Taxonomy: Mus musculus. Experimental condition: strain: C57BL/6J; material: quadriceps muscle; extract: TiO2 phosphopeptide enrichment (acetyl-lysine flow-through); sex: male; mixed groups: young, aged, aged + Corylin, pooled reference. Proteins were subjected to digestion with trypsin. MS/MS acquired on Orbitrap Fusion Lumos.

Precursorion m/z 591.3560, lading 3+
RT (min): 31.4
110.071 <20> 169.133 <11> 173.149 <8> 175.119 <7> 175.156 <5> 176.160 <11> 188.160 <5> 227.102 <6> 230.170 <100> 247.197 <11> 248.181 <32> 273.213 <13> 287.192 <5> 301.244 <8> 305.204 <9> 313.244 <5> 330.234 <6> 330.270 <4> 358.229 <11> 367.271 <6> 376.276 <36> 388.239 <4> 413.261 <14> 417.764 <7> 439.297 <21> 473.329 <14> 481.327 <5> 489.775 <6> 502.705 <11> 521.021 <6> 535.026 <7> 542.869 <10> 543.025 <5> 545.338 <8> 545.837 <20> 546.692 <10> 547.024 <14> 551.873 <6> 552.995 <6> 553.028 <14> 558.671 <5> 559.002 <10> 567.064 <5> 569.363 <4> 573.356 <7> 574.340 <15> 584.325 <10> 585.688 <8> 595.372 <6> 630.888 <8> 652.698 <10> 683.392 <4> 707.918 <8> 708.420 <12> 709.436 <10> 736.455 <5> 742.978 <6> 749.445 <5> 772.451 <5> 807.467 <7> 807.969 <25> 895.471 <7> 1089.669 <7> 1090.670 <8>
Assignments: {"whole tag": 230.170, "y1": 376.276, "y4^2": 439.297, "y9^2+i": 708.420, "b2": 358.229, "b4": 584.325, "y6^2": 545.338, "y6+i": 1090.670, "y9^2": 707.918, "y6": 1089.669, "b7": 895.471, "a2": 330.234, "y2^2": 367.271, "b1": 287.192, "b5": 683.392}
Match: (tmt)-GAPEVPDSGK(tmt)K(tmt) (prob. 99%)
Chemical formula: C70[13C]12H137N16[15N]3O23; Calculated monoisotopic mass: 1771.0448 Da; Precursor mass error: +0.8 ppm; Taxon: Mus musculus